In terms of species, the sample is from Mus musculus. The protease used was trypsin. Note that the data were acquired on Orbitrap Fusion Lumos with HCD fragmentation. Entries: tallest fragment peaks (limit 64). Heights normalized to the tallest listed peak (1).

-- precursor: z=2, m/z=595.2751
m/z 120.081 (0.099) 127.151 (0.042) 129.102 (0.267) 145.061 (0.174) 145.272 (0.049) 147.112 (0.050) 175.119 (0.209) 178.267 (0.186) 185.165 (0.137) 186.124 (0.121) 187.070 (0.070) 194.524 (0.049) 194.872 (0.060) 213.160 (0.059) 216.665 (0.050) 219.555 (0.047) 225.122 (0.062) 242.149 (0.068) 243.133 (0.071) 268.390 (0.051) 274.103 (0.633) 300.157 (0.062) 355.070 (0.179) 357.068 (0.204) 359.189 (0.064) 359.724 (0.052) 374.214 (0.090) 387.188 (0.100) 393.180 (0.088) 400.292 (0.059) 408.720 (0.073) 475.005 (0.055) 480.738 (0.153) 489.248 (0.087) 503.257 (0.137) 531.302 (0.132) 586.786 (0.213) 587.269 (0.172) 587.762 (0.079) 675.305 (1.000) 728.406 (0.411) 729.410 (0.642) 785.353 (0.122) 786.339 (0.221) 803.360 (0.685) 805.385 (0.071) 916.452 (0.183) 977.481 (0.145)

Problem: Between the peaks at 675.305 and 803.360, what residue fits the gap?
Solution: Observed difference: 128.055. Matching residue: glutamine (Q). Residue mass: 128.059.

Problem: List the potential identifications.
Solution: SGELQGDEAQR [confident, 99%]

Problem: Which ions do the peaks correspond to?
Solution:
675.305: y6
803.360: y7
274.103: b3
786.339: y7-17
175.119: y1
916.452: y8
145.061: b2
503.257: y4
785.353: y7-18
387.188: b4
374.214: y3
393.180: y7-18(2+)
243.133: internal EL
187.070: internal GE
242.149: internal LQ
359.189: a4
300.157: internal GEL
225.122: internal EL-18

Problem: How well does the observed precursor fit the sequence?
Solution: Using the theoretical m/z of 595.2758, one obtains an error of -1.2 ppm.

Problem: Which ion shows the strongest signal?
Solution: The signal at m/z 675.305 corresponds to y6, namely the last 6 residues (GDEAQR), charge 1+.